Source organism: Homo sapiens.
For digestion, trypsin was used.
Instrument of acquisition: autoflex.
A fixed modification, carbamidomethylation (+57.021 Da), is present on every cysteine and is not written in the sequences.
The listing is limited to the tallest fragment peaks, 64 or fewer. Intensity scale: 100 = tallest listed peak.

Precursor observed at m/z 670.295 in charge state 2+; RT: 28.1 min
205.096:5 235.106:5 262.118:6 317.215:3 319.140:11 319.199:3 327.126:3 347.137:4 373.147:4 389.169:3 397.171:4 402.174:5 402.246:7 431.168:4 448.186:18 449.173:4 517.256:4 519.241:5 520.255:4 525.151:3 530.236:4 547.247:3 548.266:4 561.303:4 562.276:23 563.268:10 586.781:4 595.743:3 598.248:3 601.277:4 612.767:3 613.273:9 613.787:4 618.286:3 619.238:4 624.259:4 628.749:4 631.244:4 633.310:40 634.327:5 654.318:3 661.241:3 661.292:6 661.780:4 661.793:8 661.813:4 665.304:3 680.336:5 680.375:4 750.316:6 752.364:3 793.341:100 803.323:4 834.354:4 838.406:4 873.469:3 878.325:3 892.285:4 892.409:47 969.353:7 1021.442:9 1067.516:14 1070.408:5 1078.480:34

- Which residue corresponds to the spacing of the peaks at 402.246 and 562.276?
  For a gap of 160.030, the match is cysteine (C) with carbamidomethylation, with residue mass 160.031.

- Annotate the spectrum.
  205.10 int GF; 262.12 b3; 319.14 b4; 397.17 y6^2; 402.25 y3; 448.19 b5; 547.25 b6; 562.28 y4; 613.27 y10^2; 633.31 y5; 661.29 p-18^2; 661.78 p-17^2; 661.79 p-18^2 13C; 793.34 y6; 892.41 y7; 1021.44 y8; 1078.48 y9

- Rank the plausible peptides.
  GGFGEVCACQVR, 0.99